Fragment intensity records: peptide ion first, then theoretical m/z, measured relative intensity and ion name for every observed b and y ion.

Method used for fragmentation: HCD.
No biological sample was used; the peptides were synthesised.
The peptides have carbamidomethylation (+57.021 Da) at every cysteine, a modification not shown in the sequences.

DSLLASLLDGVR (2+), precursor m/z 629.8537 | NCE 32
175.1190 18 y1
203.0663 19 b2
316.1503 47 b3
331.2088 48 y3
446.2358 10 y4
500.2715 10 b5
559.3198 37 y5
672.4039 33 y6
759.4359 85 y7
830.4730 100 y8
943.5571 43 y9

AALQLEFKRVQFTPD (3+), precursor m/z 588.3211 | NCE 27
134.0448 2 y1
143.0815 7 b2
231.0975 100 y2
256.1656 5 b3
332.1452 3 y3
384.2242 6 b4
497.3082 3 b5
626.3508 2 b6
642.8748 4 b11²⁺
690.3695 6 y11²⁺
716.4090 7 b12²⁺
754.3988 9 y12²⁺
766.9328 43 b13²⁺
810.9409 17 y13²⁺
846.4594 5 y14²⁺
862.4418 1 y7

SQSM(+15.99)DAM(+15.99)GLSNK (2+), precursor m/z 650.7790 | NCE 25
147.1128 8 y1
216.0979 100 b2
261.1557 14 y2
303.1299 13 b3
348.1878 52 y3
450.1653 5 b4
461.2718 4 y4
499.7177 3 y9²⁺
518.2933 23 y5
543.2337 44 y10²⁺
565.1923 5 b5
607.2630 6 y11²⁺
636.2294 4 b6
665.3287 14 y6
736.3658 13 y7
783.2648 5 b7
840.2863 1 b8
851.3928 18 y8
953.3703 8 b9
998.4282 12 y9
1040.4023 3 b10
1085.4602 70 y10

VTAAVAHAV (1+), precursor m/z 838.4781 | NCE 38
189.1234 5 y2
201.1234 13 b2
272.1605 41 b3
326.1823 71 y3
343.1976 100 b4
397.2194 18 y4
442.2660 27 b5
496.2878 5 y5
513.3031 16 b6
650.3621 15 b7
721.3992 6 b8

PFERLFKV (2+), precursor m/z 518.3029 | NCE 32
118.0863 17 y1
245.1284 18 b2
246.1812 29 y2
265.6397 3 b4²⁺
322.1818 6 b5²⁺
374.1711 5 b3
393.2496 5 y3
395.7159 8 b6²⁺
459.7634 72 b7²⁺
469.7766 8 y7²⁺
506.3337 3 y4
530.2722 20 b4
643.3562 21 b5
662.4348 13 y5
790.4246 72 b6
791.4774 66 y6
918.5196 24 b7
938.5458 100 y7

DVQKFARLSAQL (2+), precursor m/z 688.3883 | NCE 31
132.1019 4 y1
215.1026 37 b2
260.1605 13 y2
331.1976 4 y3
343.1612 26 b3
418.2296 3 y4
423.2350 2 b7²⁺
471.2562 3 b4
479.7771 2 b8²⁺
517.3113 15 y9²⁺
523.2931 6 b9²⁺
531.3137 2 y5
558.8116 9 b10²⁺
581.3406 21 y10²⁺
618.3246 13 b5
622.8409 42 b11²⁺
630.8748 12 y11²⁺
687.4148 14 y6
689.3617 6 b6
758.4519 41 y7
845.4628 7 b7
905.5203 100 y8
958.5469 7 b8
1033.6152 57 y9
1045.5789 8 b9
1116.6160 18 b10
1161.6738 16 y10
1244.6746 4 b11

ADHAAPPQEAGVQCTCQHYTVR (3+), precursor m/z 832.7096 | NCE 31
175.1190 16 y1
324.1302 75 b3
338.1823 8 y5²⁺
375.2350 17 y3
394.6879 6 b8²⁺
395.1674 89 b4
459.2092 9 b9²⁺
466.2045 95 b5
538.2984 12 y4
563.2573 9 b6
675.3573 21 y5
754.8403 6 y12²⁺
788.3686 7 b8
803.4158 12 y6
963.4465 10 y7
967.4358 14 y16²⁺
1015.9622 100 y17²⁺
1045.4697 6 b11
1051.4807 6 y18²⁺
1064.4941 17 y8
1161.5050 11 b21²⁺
1224.5248 21 y9
1352.5834 18 y10
1508.6733 12 y12
1579.7104 6 y13
1708.7531 6 y14

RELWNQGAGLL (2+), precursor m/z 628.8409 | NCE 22
132.1019 10 y1
245.1860 17 y2
286.1510 4 b2
302.2074 14 y3
373.2445 4 y4
399.2350 10 b3
414.2116 2 b6²⁺
430.2660 11 y5
442.7223 7 b7²⁺
478.2408 13 b8²⁺
506.7516 75 b9²⁺
558.3246 8 y6
563.2936 91 b10²⁺
585.3143 19 b4
672.3675 11 y7
699.3573 12 b5
827.4158 23 b6
858.4468 5 y8
884.4373 10 b7
955.4744 40 b8
971.5309 2 y9
1012.4959 100 b9
1125.5800 21 b10

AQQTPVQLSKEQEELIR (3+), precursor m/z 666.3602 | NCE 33
175.1190 23 y1
200.1030 70 b2
288.2030 9 y2
328.1616 15 b3
401.2871 13 y3
429.2092 7 b4
522.7878 7 y8²⁺
530.3297 15 y4
566.3038 12 y9²⁺
622.8459 10 y10²⁺
625.3304 3 b6
659.3723 14 y5
669.8542 4 b12²⁺
686.8752 21 y11²⁺
736.4094 14 y12²⁺
784.9358 100 y13²⁺
787.4308 25 y6
835.4596 30 y14²⁺
899.4889 13 y15²⁺
916.4734 40 y7
1044.5684 23 y8
1131.6005 57 y9
1244.6844 33 y10
1372.7430 16 y11
1471.8115 5 y12
1568.8643 9 y13

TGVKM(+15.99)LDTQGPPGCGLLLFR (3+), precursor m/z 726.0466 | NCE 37
159.0764 8 b2
175.1190 14 y1
322.1874 12 y2
381.1967 4 b7²⁺
386.2398 3 b4
431.7206 5 b8²⁺
435.2714 9 y3
516.7866 19 y9²⁺
524.2606 3 b10²⁺
533.2752 5 b5
548.3555 11 y4
565.3130 44 y10²⁺
593.8237 2 y11²⁺
646.3593 5 b6
661.4396 4 y5
708.3768 3 y13²⁺
718.4610 19 y6
761.3862 10 b7
862.4339 3 b8
878.4917 15 y7
935.5131 28 y8
990.4924 2 b9
1032.5659 100 y9
1047.5139 4 b10
1129.6187 17 y10
1186.6401 17 y11

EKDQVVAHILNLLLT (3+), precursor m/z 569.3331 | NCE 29
120.0655 27 y1
233.1496 26 y2
258.1448 2 b2
373.1718 2 b3
385.7058 1 b7²⁺
454.2352 4 b8²⁺
510.7773 6 b9²⁺
567.3193 8 b10²⁺
600.2988 2 b5
624.3408 68 b11²⁺
680.8828 100 b12²⁺
699.3672 1 b6
737.4248 36 b13²⁺
793.9669 4 b14²⁺
907.4632 3 b8
1020.5472 3 b9
1133.6313 2 b10
1247.6743 2 b11
1360.7583 2 b12

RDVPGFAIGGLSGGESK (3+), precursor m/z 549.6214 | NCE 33
147.1128 2 y1
234.1448 11 y2
272.1353 2 b2
336.6768 5 b6²⁺
363.1874 2 y3
371.2037 4 b3
372.1954 8 b7²⁺
420.2089 5 y4
428.7374 1 b8²⁺
452.7404 1 y10²⁺
457.2481 2 b9²⁺
477.2303 18 y5
525.2780 29 b5
564.2624 33 y6
672.3464 47 b6
677.3464 7 y7
734.3679 22 y8
743.3835 100 b7
791.3893 79 y9
856.4676 5 b8
904.4734 9 y10
913.4890 2 b9
970.5105 12 b10
975.5106 2 y11

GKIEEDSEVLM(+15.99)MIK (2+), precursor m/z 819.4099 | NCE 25
147.1128 33 y1
186.1237 67 b2
299.2078 33 b3
966.4999 33 y8
1081.5269 33 y9
1210.5693 33 y10
1339.6119 100 y11
1452.6960 33 y12

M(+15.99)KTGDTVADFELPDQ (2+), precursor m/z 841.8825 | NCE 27
147.0764 9 y1
262.1034 10 y2
276.1376 2 b2
359.1561 100 y3
468.2106 2 b9²⁺
472.2402 12 y4
541.7448 2 b10²⁺
549.2337 2 b5
606.2661 4 b11²⁺
662.8081 1 b12²⁺
749.3498 6 b7
820.3869 4 b8
935.4139 6 b9
1082.4823 3 b10
1211.5249 11 b11
1306.5797 5 y12
1324.6089 38 b12
1536.6886 1 b14